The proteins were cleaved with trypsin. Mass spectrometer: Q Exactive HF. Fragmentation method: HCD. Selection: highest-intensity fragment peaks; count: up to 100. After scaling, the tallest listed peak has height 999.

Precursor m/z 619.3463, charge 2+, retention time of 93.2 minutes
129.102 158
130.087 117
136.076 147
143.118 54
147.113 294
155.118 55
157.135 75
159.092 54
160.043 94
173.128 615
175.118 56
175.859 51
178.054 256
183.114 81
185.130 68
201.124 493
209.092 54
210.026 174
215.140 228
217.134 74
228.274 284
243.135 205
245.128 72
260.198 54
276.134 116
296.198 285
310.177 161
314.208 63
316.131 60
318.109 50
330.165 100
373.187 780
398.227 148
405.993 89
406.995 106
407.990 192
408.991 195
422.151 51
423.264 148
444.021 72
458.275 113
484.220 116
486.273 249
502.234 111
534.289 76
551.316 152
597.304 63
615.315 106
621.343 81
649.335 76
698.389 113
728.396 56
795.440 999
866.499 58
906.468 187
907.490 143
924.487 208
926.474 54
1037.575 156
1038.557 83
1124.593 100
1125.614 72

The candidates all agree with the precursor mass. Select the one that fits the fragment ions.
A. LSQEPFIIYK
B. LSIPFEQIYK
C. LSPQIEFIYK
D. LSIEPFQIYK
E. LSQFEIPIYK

The answer is D. Series b and y, matched ions: 6 for A, 9 for B, 6 for C, 12 for D and 6 for E.

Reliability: 99%
Ions assigned: 147.113 (y1) | 310.177 (y2) | 423.264 (y3) | 551.316 (y4) | 698.389 (y5) | 795.440 (y6) | 398.227 (y6++) | 924.487 (y7) | 1037.575 (y8) | 1124.593 (y9) | 201.124 (b2) | 314.208 (b3) | 129.102 (y1-H2O) | 130.087 (y1-NH3) | 534.289 (y4-NH3) | 906.468 (y7-H2O) | 183.114 (b2-H2O) | 296.198 (b3-H2O) | 173.128 (a2) | 215.140 (internal IE-CO) | 217.134 (internal PF-CO) | 243.135 (internal IE) | 245.128 (internal PF) | 276.134 (internal FQ) | 330.165 (internal SIE) | 373.187 (internal PFQ) | 486.273 (internal PFQI) | 502.234 (internal EPFQ) | 649.335 (internal PFQIY) | 136.076 (Y immonium)